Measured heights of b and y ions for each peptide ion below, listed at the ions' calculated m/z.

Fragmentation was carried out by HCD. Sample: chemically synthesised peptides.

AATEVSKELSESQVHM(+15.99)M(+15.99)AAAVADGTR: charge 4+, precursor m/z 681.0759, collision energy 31
- 519.252; 100 [y5]
- 333.188; 83 [y3]
- 689.358; 62 [y7]
- 448.215; 47 [y4]
- 618.321; 40 [y6]
- 143.081; 36 [b2]
- 896.901; 36 [y17++]
- 860.407; 31 [y24+++]
- 760.395; 30 [y8]
- 631.784; 28 [y12++]
- 788.864; 27 [y15++]
- 175.119; 22 [y1]
- 816.410; 22 [b8]
- 981.451; 22 [b18++]
- 826.725; 22 [y23+++]
- 1017.965; 18 [y19++]
- 244.129; 18 [b3]
- 783.711; 13 [y22+++]
- 831.432; 8 [y9]
- 1016.969; 8 [b19++]
- 853.385; 8 [y16++]
- 1125.528; 7 [y21++]
- 745.348; 6 [y14++]
- 953.443; 6 [y18++]
- 1052.488; 6 [b20++]
- 750.688; 6 [y21+++]
- 373.172; 6 [b4]
- 569.259; 6 [y16+++]
- 345.182; 5 [y7++]
- 721.677; 5 [y20+++]
- 260.130; 4 [y5++]

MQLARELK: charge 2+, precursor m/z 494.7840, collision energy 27
- 260.106; 100 [b2]
- 260.197; 67 [y2]
- 616.378; 56 [y5]
- 429.264; 52 [y7++]
- 147.113; 46 [y1]
- 842.455; 46 [b7]
- 857.520; 29 [y7]
- 729.371; 25 [b6]
- 373.190; 15 [b3]
- 545.341; 10 [y4]
- 365.189; 9 [b6++]
- 365.235; 6 [y6++]
- 600.329; 6 [b5]
- 421.731; 5 [b7++]
- 389.239; 2 [y3]
- 444.228; 1 [b4]

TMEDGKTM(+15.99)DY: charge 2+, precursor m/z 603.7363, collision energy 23
- 974.377; 100 [y8]
- 233.095; 65 [b2]
- 845.335; 33 [y7]
- 362.138; 16 [b3]
- 553.212; 16 [y9++]
- 730.308; 15 [y6]
- 513.199; 12 [b9++]
- 910.365; 10 [b8]
- 297.108; 9 [y2]
- 487.692; 7 [y8++]
- 477.165; 7 [b4]
- 182.081; 6 [y1]
- 545.191; 5 [y4]
- 1025.391; 4 [b9]
- 662.281; 3 [b6]
- 1105.418; 2 [y9]
- 673.286; 2 [y5]
- 455.686; 2 [b8++]
- 444.144; 2 [y3]
- 763.329; 1 [b7]
- 534.186; 1 [b5]

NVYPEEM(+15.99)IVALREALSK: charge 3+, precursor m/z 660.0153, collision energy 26
- 801.432; 100 [y14++]
- 882.964; 82 [y15++]
- 214.119; 31 [b2]
- 377.182; 16 [b3]
- 752.906; 3 [y13++]
- 688.384; 2 [y12++]
- 887.531; 1 [y8]
- 992.439; 1 [b8]
- 234.145; 1 [y2]
- 147.113; 1 [y1]
- 879.355; 1 [b7]
- 932.498; 1 [y16++]
- 986.599; 1 [y9]
- 703.410; 1 [y6]
- 816.494; 1 [y7]
- 444.269; 1 [y8++]
- 418.266; 1 [y4]
- 347.229; 1 [y3]

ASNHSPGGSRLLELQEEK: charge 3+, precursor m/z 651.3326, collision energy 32
- 728.394; 100 [y13++]
- 771.910; 81 [y14++]
- 497.210; 33 [b5]
- 838.921; 27 [b16++]
- 147.113; 27 [y1]
- 276.155; 26 [y2]
- 646.341; 25 [y5]
- 840.439; 23 [y15++]
- 653.829; 19 [b13++]
- 774.400; 18 [b15++]
- 410.178; 16 [b4]
- 710.371; 15 [b14++]
- 903.442; 12 [b17++]
- 897.461; 11 [y16++]
- 405.198; 7 [y3]
- 888.467; 4 [y7]
- 159.076; 3 [b2]
- 589.307; 3 [b12++]
- 1001.551; 3 [y8]
- 679.867; 3 [y12++]
- 476.223; 2 [b10++]
- 388.195; 2 [y6++]
- 1455.780; 2 [y13]

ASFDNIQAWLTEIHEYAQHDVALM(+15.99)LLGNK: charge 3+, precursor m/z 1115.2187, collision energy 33
- 318.177; 100 [y3]
- 648.299; 96 [b6]
- 535.215; 87 [b5]
- 431.261; 74 [y4]
- 544.345; 58 [y5]
- 421.172; 47 [b4]
- 875.502; 45 [y8]
- 927.962; 43 [y16++]
- 847.394; 42 [b8]
- 691.381; 41 [y6]
- 1284.649; 36 [y22++]
- 1249.131; 36 [y21++]
- 804.465; 35 [y7]
- 159.076; 30 [b2]
- 974.570; 30 [y9]
- 1089.597; 28 [y10]
- 1099.549; 27 [y19++]
- 1226.656; 27 [y11]
- 261.156; 26 [y2]
- 1348.679; 25 [y23++]
- 984.504; 24 [y17++]
- 1156.091; 23 [y20++]
- 147.113; 21 [y1]
- 1425.752; 20 [y13]
- 1588.815; 18 [y14]
- 1049.025; 17 [y18++]
- 131.081; 14 [y2++]
- 776.357; 13 [b7]
- 306.145; 12 [b3]

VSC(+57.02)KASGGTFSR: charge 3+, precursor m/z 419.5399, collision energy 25
- 579.272; 100 [y11++]
- 535.756; 26 [y10++]
- 782.379; 19 [y8]
- 711.342; 14 [y7]
- 455.741; 11 [y9++]
- 409.219; 9 [y3]
- 624.310; 9 [y6]
- 187.108; 7 [b2]
- 910.474; 4 [y9]
- 262.151; 4 [y2]
- 175.119; 3 [y1]
- 567.289; 3 [y5]
- 510.267; 3 [y4]
- 747.345; 2 [b8]
- 546.270; 1 [b5]
- 205.113; 1 [y3++]
- 255.637; 1 [y4++]
- 317.155; 1 [b6++]

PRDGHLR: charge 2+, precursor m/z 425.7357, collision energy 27
- 175.119; 100 [y1]
- 597.310; 63 [y5]
- 425.262; 53 [y3]
- 482.283; 49 [y4]
- 676.353; 38 [b6]
- 563.268; 32 [b5]
- 254.161; 27 [b2]
- 369.188; 24 [b3]
- 288.203; 16 [y2]
- 338.680; 15 [b6++]
- 377.209; 13 [y6++]
- 282.138; 12 [b5++]

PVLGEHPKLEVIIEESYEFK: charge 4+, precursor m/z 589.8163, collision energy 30
- 600.343; 100 [b11++]
- 931.404; 78 [y7]
- 656.885; 77 [b12++]
- 802.362; 55 [y6]
- 197.128; 47 [b2]
- 673.319; 36 [y5]
- 1044.488; 35 [y8]
- 294.181; 29 [y2]
- 550.809; 28 [b10++]
- 633.336; 22 [b6]
- 147.113; 14 [y1]
- 310.213; 9 [b3]
- 423.224; 6 [y3]
- 713.427; 5 [b13++]
- 522.748; 4 [y8++]
- 496.277; 4 [b5]
- 317.171; 4 [b6++]
- 400.564; 3 [b11+++]

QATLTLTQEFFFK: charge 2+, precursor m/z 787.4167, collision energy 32
- 1160.599; 100 [y9]
- 946.467; 98 [y7]
- 1059.551; 70 [y8]
- 200.103; 53 [b2]
- 294.181; 46 [y2]
- 1374.730; 46 [y11]
- 588.318; 44 [y4]
- 441.250; 40 [y3]
- 301.151; 31 [b3]
- 1273.683; 31 [y10]
- 717.361; 25 [y5]
- 845.419; 24 [y6]
- 147.113; 22 [y1]
- 1445.767; 8 [y12]
- 414.235; 4 [b4]
- 515.282; 3 [b5]
- 1427.721; 1 [b12]
- 986.515; 1 [b9]